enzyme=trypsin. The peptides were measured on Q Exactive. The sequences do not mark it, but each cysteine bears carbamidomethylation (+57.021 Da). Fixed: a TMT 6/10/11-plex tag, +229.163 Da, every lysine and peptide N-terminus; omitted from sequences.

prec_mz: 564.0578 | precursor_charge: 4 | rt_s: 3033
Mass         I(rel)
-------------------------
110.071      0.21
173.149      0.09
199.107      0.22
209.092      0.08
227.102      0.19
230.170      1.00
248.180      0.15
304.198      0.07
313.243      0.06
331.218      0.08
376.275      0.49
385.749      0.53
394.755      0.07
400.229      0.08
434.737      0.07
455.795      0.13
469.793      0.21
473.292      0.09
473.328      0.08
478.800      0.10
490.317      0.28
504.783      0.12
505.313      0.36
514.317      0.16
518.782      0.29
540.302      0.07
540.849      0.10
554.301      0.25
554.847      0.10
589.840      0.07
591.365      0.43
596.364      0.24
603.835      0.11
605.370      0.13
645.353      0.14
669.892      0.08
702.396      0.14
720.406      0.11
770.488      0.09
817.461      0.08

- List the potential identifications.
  {"NKS[+79.9663]PAAVTEPETNK": "99%"}

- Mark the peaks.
  intact tag: 230.170
b3-H3PO4²⁺: 385.749
y1: 376.275
y3: 591.365
b6-H3PO4²⁺: 505.313
b5²⁺: 518.782
y2: 490.317
b6²⁺: 554.301
internal EP-CO: 199.107
b5-H3PO4²⁺: 469.793
internal EP: 227.102
b8-H2O²⁺: 645.353
y4-H2O: 702.396
b8-H3PO4²⁺: 605.370
b7²⁺: 603.835
y4: 720.406
b7-H3PO4²⁺: 554.847
b3-H3PO4: 770.488
y2-NH3: 473.292
y5: 817.461
y5-H2O²⁺: 400.229
internal EP-H2O: 209.092
b9-H3PO4²⁺: 669.892
b3²⁺: 434.737

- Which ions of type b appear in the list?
  b3, b5, b6 and b7.